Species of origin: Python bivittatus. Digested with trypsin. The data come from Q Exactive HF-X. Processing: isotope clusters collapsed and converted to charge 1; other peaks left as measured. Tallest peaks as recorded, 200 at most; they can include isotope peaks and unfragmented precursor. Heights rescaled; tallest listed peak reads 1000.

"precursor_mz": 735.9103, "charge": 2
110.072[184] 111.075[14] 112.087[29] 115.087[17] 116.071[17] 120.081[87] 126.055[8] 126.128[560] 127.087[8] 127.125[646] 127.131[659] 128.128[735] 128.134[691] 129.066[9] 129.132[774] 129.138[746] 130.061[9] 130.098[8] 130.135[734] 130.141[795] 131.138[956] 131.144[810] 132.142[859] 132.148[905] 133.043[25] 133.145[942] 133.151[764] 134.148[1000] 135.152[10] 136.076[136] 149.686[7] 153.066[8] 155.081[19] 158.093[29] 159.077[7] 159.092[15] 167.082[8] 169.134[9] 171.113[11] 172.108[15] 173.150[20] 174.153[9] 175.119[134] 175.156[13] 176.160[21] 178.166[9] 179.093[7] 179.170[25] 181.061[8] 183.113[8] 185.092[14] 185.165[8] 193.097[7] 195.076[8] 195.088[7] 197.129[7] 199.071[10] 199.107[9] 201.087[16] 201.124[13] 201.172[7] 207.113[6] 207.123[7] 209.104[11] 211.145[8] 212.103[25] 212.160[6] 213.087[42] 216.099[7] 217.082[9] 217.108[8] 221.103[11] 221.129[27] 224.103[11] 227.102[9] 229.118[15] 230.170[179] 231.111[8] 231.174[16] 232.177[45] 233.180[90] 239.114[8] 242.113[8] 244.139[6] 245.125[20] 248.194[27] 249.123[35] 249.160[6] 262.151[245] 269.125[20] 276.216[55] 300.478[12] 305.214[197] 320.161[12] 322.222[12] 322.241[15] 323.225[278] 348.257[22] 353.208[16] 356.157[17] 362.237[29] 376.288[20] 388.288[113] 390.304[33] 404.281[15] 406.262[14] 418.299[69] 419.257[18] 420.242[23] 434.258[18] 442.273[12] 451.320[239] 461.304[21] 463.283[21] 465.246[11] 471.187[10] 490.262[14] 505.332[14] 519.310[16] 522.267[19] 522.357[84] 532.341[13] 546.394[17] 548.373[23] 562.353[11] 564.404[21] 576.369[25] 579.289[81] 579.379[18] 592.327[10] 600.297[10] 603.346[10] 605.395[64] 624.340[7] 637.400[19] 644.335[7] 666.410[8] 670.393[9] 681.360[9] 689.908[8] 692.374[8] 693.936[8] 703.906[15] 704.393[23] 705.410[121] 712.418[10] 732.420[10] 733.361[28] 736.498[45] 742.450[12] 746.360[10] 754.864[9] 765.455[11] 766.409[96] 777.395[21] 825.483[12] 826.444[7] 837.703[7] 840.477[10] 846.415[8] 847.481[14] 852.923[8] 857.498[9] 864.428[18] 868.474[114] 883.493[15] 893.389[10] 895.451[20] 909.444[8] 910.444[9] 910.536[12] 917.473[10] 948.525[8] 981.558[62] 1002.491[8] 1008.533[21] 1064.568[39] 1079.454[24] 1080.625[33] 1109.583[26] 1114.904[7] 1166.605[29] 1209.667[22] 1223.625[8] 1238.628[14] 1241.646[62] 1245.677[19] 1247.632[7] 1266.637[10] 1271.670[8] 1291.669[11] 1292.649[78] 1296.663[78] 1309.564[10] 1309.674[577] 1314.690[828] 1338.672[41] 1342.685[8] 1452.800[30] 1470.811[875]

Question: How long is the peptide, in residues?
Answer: Number of residues: 10.

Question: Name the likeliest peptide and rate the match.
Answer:
1) (tmtpro)-GTIEYIVESR - confident

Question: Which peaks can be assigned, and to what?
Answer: 112.087 -> Imm-R-NH3; 126.128 -> reporter ion; 127.125 -> reporter ion; 127.131 -> reporter ion; 128.128 -> reporter ion; 128.134 -> reporter ion; 129.132 -> reporter ion; 129.138 -> reporter ion; 130.135 -> reporter ion; 130.141 -> reporter ion; 131.138 -> reporter ion; 131.144 -> reporter ion; 132.142 -> reporter ion; 132.148 -> reporter ion; 133.145 -> reporter ion; 133.151 -> reporter ion; 134.148 -> reporter ion; 135.152 -> reporter ion; 136.076 -> Imm-Y; 158.093 -> y1-NH3; 175.119 -> y1; 244.139 -> y2-H2O; 245.125 -> y2-NH3; 262.151 -> y2; 305.214 -> cleaved tag; 362.237 -> b1; 463.283 -> b2; 490.262 -> y4; 548.373 -> a3; 576.369 -> b3; 603.346 -> y5; 705.410 -> b4; 766.409 -> y6; 840.477 -> a5; 868.474 -> b5; 895.451 -> y7; 981.558 -> b6; 1008.533 -> y8; 1080.625 -> b7; 1109.583 -> y9; 1209.667 -> b8; 1470.811 -> parent

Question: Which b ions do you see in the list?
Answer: b1, b2, b3, b4, b5, b6, b7 and b8.

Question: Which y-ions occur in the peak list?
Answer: y1, y2, y4, y5, y6, y7, y8 and y9.

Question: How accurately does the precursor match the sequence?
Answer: We calculate m/z 735.9098, so the error is +0.7 ppm.